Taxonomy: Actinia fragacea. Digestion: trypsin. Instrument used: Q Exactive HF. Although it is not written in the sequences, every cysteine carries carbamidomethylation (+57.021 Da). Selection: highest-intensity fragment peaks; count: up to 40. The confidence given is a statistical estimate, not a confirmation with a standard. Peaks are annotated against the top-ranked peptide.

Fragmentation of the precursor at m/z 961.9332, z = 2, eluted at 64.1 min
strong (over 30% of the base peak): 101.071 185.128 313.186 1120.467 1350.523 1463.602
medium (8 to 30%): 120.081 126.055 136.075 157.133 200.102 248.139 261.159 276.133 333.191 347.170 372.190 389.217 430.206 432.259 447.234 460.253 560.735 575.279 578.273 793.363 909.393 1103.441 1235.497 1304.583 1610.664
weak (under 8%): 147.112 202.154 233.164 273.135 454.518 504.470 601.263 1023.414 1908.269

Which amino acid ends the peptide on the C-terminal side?
Lysine, written K.

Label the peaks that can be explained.
147.112 = y1 | 333.191 = y2 | 447.234 = y3 | 578.273 = y4 | 793.363 = y6 | 1023.414 = y8 | 1120.467 = y9 | 560.735 = y9++ | 1235.497 = y10 | 1350.523 = y11 | 1463.602 = y12 | 1610.664 = y13 | 185.128 = b2 | 313.186 = b3 | 460.253 = b4 | 430.206 = y3-NH3 | 1103.441 = y9-NH3 | 157.133 = a2 | 432.259 = a4 | 200.102 = internal AQ | 233.164 = internal FL-CO | 248.139 = internal QF-CO | 261.159 = internal FL | 276.133 = internal QF | 347.170 = internal AQF | 389.217 = internal QFL | 101.071 = imm Q | 120.081 = imm F

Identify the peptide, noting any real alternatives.
LAQFLDDPDDNTMNWK 99%

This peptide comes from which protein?
Mucosa-associated lymphoid tissue lymphoma translocation protein 1-like (LOC116307519, A0A6P8J724, Actinia tenebrosa), residues 25 to 40.